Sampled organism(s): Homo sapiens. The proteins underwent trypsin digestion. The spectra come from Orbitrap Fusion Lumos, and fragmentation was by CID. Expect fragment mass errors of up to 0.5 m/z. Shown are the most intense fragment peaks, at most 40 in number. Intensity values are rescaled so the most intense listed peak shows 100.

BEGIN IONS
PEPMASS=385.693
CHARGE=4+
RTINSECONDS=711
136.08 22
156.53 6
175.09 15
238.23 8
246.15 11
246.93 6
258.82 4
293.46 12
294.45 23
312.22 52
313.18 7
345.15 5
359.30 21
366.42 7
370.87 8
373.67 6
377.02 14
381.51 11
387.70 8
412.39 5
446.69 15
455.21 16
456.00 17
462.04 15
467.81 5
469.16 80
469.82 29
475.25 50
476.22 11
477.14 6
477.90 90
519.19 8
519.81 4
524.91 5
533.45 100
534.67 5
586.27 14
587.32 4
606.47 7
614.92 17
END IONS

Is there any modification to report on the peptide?
Yes, the peptide has a TMT 6/10/11-plex tag on the N-terminus.

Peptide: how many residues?
Number of residues: 10.

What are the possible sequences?
(tmt)-SRDEGYQYHR (99%)

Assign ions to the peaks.
533.45 is b7²⁺, 469.16 is b6²⁺, 312.22 is y2, 475.25 is y3, 136.08 is imm Y, 359.30 is b4²⁺, 614.92 is b8²⁺, 455.21 is b2-H2O, 175.09 is y1, 586.27 is y4-NH3, 476.22 is y3 M+1, 381.51 is precursor-H2O⁴⁺, 387.70 is b5²⁺, 238.23 is y3²⁺, 412.39 is y6²⁺, 587.32 is y4-NH3 M+1

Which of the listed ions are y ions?
y1, y2, y3 and y6.